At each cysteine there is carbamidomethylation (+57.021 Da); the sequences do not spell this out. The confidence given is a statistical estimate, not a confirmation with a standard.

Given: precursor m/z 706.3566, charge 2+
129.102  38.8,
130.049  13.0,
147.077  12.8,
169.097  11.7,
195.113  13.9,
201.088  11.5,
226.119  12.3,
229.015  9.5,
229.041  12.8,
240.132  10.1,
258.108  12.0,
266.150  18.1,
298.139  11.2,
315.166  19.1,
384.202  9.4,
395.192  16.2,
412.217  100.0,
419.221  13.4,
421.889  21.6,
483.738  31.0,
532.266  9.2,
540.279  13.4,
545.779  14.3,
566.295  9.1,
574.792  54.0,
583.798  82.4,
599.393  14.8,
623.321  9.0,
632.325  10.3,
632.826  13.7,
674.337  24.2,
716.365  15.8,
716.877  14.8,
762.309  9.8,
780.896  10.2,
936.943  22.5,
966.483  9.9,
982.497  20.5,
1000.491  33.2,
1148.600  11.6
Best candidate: KELSSEPQTPPAQ
Confidence in the match: 90%
Modifications: none; Molecular formula: C60H98N16O23; Calculated monoisotopic mass: 1410.6991 Da; Matched intensity: 39%; Bond coverage: 4 of 12; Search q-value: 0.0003; Measured neutral mass: 1410.699 Da
Assigned peaks:
412.217: y4
1000.491: b9
674.337: b6
982.497: b9-H2O
315.166: y3
266.150: internal PPA
395.192: y4-NH3
540.279: b10-H2O++
130.049: y1-NH3
147.077: y1
201.088: y2-NH3
298.139: y3-NH3
240.132: b2-H2O
623.321: y6-H2O

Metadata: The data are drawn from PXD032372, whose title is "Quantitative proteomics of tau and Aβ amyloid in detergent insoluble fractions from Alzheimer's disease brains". This sample is of Homo sapiens origin. Conditions of this sample: material: frontal cortex; clinical group: Alzheimer's disease. The sample was digested using Lys-N. How were the spectra acquired? On Orbitrap Eclipse, using HCD.